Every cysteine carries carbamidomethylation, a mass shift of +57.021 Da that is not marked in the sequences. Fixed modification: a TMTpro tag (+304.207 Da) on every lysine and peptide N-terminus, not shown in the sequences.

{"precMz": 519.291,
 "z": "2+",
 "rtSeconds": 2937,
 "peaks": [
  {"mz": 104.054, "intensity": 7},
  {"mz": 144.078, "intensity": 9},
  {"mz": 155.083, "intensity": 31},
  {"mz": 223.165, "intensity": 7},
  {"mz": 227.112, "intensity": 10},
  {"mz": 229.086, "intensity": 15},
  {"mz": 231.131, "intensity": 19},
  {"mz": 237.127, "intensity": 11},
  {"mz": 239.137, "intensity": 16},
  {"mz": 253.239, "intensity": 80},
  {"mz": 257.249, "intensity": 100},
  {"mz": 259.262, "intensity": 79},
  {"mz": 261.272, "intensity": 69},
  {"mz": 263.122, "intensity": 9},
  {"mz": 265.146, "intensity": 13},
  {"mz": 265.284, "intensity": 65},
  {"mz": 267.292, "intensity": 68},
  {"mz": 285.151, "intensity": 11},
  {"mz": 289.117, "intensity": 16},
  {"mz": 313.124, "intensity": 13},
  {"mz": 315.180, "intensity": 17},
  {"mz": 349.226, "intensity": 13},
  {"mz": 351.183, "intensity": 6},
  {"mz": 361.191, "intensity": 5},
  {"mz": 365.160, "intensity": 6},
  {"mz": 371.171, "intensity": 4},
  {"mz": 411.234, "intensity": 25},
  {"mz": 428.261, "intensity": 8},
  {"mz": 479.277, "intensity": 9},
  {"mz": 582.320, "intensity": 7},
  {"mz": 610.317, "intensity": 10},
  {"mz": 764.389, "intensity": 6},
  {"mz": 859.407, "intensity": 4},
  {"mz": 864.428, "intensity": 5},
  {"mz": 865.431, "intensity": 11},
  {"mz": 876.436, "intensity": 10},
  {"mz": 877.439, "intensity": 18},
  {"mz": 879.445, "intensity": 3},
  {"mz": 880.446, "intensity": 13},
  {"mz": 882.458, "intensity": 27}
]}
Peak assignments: immonium M 104.054; y4-NH3+ 411.234; y4+ 428.261; b2+ 479.277; a3+ 582.320; b3+ 610.317; b5+ 764.389
Putative peptide: SSMPGVR
Match probability: 0.90
Next best: none close
Molecular formula: C37[13C]7H77N11[15N]2O13S
Theoretical neutral mass: 1036.5660 Da
Matched intensity: 8%
Bond coverage: 3 of 6
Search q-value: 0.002
Protein: Vimentin (VIM, P48670)
Protein positions: 54-60
Taxon: Cricetulus griseus
Neutral mass: 1036.567 Da

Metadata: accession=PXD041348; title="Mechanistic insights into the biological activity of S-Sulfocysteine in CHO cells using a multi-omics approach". Organism of origin: Cricetulus griseus. Recorded for this sample: run type: fraction series; strain: CHO-K1 GS; material: cells; extract: tryptic peptides, high pH reversed-phase fraction; fraction: fraction 3. Proteins were cut into peptides with trypsin. Spectra were acquired on timsTOF Pro.